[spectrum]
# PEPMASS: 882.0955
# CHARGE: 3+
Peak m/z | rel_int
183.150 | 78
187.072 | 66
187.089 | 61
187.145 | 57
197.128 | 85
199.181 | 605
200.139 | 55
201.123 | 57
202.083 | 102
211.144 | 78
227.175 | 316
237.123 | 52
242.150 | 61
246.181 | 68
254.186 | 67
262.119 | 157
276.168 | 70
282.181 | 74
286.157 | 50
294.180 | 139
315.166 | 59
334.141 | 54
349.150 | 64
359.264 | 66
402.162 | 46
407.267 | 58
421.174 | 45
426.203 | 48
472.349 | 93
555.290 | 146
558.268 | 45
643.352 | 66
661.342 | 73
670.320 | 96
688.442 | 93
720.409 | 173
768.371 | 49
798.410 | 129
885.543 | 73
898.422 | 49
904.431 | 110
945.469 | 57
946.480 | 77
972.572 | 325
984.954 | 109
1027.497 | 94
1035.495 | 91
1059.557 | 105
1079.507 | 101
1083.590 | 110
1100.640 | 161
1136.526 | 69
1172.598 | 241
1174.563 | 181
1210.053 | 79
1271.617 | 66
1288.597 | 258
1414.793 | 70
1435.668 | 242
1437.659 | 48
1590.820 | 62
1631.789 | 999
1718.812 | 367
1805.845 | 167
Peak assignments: y(2) +FK at 294.180 | y(4) +FN at 555.290 | y(5) +D at 670.320 | y(6) +K at 798.410 | y(8) +ND at 1027.497 | y(9) +F at 1174.563 | y(10) +N at 1288.597 | y(11) +F at 1435.668 | y(13) +PV at 1631.789 | y(14) +S at 1718.812 | y(15) +S at 1805.845 | y(16)^2 +Y at 984.954 | y(17)^2 +T at 1035.495 | b(2) +LI at 227.175 | a(2) at 199.181 | internal PV at 197.128 | internal NS at 202.083 | internal FN at 262.119 | internal FNS at 349.150
ID: LIFNSTYSSPVFNFNDKDFNFK [near certain]
Matched intensity: 54%
Backbone bonds with an ion: 14 of 21
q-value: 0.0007
Precursor neutral mass: 2643.265 Da
Order not shown by the fragments: F3-S5, P10-V11, N15-D16, F19-N20, F21-K22

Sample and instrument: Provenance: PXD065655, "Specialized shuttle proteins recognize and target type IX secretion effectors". Sample from Flavobacterium johnsoniae. Experimental condition: strain: CJ1827 (streptomycin-resistant derivative of ATCC 17061); material: cell lysate; medium: Casitone Yeast Extract (CYE); extract: anti-GFP co-immunoprecipitation after DSSO cross-linking. Proteolysis was carried out with trypsin. Measured on Q Exactive Plus. The software merged each recognised isotope cluster into one peak at charge 1.